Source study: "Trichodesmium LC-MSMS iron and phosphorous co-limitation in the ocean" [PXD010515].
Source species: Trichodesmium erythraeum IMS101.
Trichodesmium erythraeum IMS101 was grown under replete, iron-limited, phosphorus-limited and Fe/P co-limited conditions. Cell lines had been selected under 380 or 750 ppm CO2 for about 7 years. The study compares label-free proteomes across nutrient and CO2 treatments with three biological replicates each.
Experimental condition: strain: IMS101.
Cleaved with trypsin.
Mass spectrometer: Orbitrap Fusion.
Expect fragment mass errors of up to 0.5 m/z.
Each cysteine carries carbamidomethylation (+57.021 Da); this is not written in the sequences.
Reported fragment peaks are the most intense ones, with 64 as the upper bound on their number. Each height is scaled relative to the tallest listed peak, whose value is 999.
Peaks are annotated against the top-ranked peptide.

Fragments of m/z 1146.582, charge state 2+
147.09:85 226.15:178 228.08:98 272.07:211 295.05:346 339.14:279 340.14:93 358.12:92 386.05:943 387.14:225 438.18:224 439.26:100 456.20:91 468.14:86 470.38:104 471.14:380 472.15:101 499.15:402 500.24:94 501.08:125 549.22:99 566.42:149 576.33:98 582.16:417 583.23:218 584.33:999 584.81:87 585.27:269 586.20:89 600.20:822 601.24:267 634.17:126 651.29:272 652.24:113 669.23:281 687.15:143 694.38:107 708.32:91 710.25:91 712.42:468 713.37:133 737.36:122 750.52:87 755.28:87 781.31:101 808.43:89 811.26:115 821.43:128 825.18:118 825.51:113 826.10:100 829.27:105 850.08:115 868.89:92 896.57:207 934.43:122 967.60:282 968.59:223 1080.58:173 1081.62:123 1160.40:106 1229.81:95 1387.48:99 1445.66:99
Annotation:
  584.33 y5
  386.05 b3
  600.20 b5
  712.42 y6
  582.16 b5-H2O
  499.15 b4
  471.14 a4
  967.60 y9
  669.23 b6-H2O
  601.24 b5 isotope
  387.14 b3 isotope
  272.07 b2
  896.57 y8
  1080.58 y10
  566.42 y5-H2O
  687.15 b6
  713.37 y6 isotope
  1081.62 y10 isotope
  934.43 b8
  825.51 y7
  694.38 y6-H2O
  829.27 b7-H2O
  228.08 y2-H2O
  500.24 b4 isotope
  358.12 a3
  147.09 y1
Candidate sequences:
* [Gln->pyro-Glu]-QCNLTSCSMFLAALKPQLVK (0.99)
PTMs: cyclisation to pyroglutamate on the N-terminus
Elemental formula: C100H166N26O29S3
Explained intensity: 60%
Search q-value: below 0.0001
Protein match: Lysozyme (Tery_3633, Q10YH6)
Taxon: Trichodesmium erythraeum
Neutral mass: 2291.149 Da
Order not fixed by the main ion series: Q1-C2, C7-S8, M9-F10, P16-V19